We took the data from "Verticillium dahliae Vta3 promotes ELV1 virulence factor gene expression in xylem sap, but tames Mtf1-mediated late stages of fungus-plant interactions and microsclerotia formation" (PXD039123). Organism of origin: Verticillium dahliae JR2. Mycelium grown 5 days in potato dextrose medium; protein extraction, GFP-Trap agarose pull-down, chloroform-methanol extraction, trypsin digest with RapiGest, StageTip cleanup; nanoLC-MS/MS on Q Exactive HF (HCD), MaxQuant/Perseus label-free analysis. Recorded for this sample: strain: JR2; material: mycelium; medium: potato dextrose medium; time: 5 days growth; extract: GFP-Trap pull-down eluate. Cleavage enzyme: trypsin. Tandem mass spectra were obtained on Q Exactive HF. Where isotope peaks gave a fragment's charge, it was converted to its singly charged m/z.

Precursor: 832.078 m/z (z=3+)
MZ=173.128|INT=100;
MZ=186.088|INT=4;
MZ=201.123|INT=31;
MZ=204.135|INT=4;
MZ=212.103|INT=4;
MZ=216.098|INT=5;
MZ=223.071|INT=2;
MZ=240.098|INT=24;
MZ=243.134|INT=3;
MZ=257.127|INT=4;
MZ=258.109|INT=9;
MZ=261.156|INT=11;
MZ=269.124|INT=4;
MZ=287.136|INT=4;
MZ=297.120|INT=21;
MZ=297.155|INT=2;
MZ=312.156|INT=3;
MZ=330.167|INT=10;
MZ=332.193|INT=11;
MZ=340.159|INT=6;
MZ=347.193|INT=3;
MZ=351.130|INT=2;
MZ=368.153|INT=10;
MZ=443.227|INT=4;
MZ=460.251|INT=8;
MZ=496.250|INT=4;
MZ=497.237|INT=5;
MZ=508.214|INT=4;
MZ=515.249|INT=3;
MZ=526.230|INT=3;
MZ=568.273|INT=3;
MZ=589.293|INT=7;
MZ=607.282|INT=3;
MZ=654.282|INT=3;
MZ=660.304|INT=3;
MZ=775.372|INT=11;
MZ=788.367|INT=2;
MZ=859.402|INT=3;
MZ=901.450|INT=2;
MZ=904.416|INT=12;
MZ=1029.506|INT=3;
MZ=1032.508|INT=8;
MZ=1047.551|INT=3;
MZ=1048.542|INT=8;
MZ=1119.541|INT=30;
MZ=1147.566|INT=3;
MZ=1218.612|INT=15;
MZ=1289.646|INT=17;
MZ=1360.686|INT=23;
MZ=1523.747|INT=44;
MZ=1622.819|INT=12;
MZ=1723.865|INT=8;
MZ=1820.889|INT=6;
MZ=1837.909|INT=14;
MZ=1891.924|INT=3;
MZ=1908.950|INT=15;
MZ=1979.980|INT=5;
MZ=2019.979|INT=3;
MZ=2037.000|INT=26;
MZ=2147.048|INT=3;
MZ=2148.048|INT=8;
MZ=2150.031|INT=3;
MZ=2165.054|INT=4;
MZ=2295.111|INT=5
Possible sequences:
1. SIEQGAANTVYAAVSKEWEQAGGK	secure, 99%
Calculated mass: 2493.2136 Da; Backbone bonds with an ion: 21 of 23; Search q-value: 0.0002; Residues whose order the peaks leave open: S1-I2, G23-K24
Fragment annotation:
MZ=173.128|INT=100 = a_2;
MZ=186.088|INT=4 = internal QG;
MZ=201.123|INT=31 = b_2;
MZ=204.135|INT=4 = y_2;
MZ=212.103|INT=4 = unassigned;
MZ=216.098|INT=5 = internal NT;
MZ=223.071|INT=2 = unassigned;
MZ=240.098|INT=24 = internal EQ-H2O;
MZ=243.134|INT=3 = internal IE;
MZ=257.127|INT=4 = unassigned;
MZ=258.109|INT=9 = internal EQ;
MZ=261.156|INT=11 = y_3;
MZ=269.124|INT=4 = internal ANT-H2O;
MZ=287.136|INT=4 = internal ANT;
MZ=297.120|INT=21 = unassigned;
MZ=297.155|INT=2 = unassigned;
MZ=312.156|INT=3 = b_3-H2O;
MZ=330.167|INT=10 = b_3;
MZ=332.193|INT=11 = y_4;
MZ=340.159|INT=6 = unassigned;
MZ=347.193|INT=3 = unassigned;
MZ=351.130|INT=2 = unassigned;
MZ=368.153|INT=10 = unassigned;
MZ=443.227|INT=4 = y_5-NH3;
MZ=460.251|INT=8 = y_5;
MZ=496.250|INT=4 = unassigned;
MZ=497.237|INT=5 = b_5-H2O;
MZ=508.214|INT=4 = unassigned;
MZ=515.249|INT=3 = b_5;
MZ=526.230|INT=3 = unassigned;
MZ=568.273|INT=3 = b_6-H2O;
MZ=589.293|INT=7 = y_6;
MZ=607.282|INT=3 = unassigned;
MZ=654.282|INT=3 = unassigned;
MZ=660.304|INT=3 = unassigned;
MZ=775.372|INT=11 = y_7;
MZ=788.367|INT=2 = unassigned;
MZ=859.402|INT=3 = unassigned;
MZ=901.450|INT=2 = unassigned;
MZ=904.416|INT=12 = y_8;
MZ=1029.506|INT=3 = unassigned;
MZ=1032.508|INT=8 = y_9;
MZ=1047.551|INT=3 = unassigned;
MZ=1048.542|INT=8 = unassigned;
MZ=1119.541|INT=30 = y_10;
MZ=1147.566|INT=3 = y_22 2+;
MZ=1218.612|INT=15 = y_11;
MZ=1289.646|INT=17 = y_12;
MZ=1360.686|INT=23 = y_13;
MZ=1523.747|INT=44 = y_14;
MZ=1622.819|INT=12 = y_15;
MZ=1723.865|INT=8 = y_16;
MZ=1820.889|INT=6 = y_17-NH3;
MZ=1837.909|INT=14 = y_17;
MZ=1891.924|INT=3 = y_18-NH3;
MZ=1908.950|INT=15 = y_18;
MZ=1979.980|INT=5 = y_19;
MZ=2019.979|INT=3 = y_20-NH3;
MZ=2037.000|INT=26 = y_20;
MZ=2147.048|INT=3 = y_21-H2O;
MZ=2148.048|INT=8 = y_21-NH3;
MZ=2150.031|INT=3 = unassigned;
MZ=2165.054|INT=4 = y_21;
MZ=2295.111|INT=5 = unassigned